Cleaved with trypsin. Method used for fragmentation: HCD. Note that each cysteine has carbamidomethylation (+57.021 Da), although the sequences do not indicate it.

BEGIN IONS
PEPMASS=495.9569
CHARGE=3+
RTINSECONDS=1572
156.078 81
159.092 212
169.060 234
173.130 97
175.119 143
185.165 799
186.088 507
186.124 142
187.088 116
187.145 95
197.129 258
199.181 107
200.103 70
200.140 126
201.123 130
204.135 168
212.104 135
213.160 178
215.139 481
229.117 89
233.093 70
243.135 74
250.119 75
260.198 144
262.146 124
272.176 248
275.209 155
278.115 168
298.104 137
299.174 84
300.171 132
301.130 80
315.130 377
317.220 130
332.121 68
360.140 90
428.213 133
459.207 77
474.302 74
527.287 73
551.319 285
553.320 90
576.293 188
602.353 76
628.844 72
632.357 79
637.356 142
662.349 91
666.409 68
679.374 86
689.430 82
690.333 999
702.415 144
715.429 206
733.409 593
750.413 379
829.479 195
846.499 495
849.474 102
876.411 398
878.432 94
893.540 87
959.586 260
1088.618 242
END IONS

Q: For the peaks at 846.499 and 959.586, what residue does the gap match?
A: Gap of 113.087 observed, consistent with residue mass 113.084 for leucine or isoleucine (L/I).

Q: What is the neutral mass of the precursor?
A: That works out to 1484.849 Da: (m/z − 1.00728) × 3.

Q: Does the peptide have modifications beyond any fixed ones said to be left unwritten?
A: No, none to report.

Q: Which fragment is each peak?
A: 185.165 (a2), 213.160 (b2), 275.209 (y2), 299.174 (internal IGQ), 315.130 (internal GQE), 360.140 (internal TEE), 428.213 (internal IGQE), 459.207 (internal TEEV), 527.287 (b5), 628.844 (y11-NH3 2+), 632.357 (y5), 637.356 (y11 2+), 733.409 (y6), 829.479 (y7-NH3), 846.499 (y7), 959.586 (y8), 1088.618 (y9)

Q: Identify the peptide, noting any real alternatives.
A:
  VIGQEIITEEVKK: 99%

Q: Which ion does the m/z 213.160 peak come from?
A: At m/z 213.160: b2, corresponding to the first 2 residues (VI), charge 1+.

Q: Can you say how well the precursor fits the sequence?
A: The calculated m/z comes out at 495.9556, for an error of +2.6 ppm.

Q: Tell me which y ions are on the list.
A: y2, y5, y6, y7, y8, y9 and y11.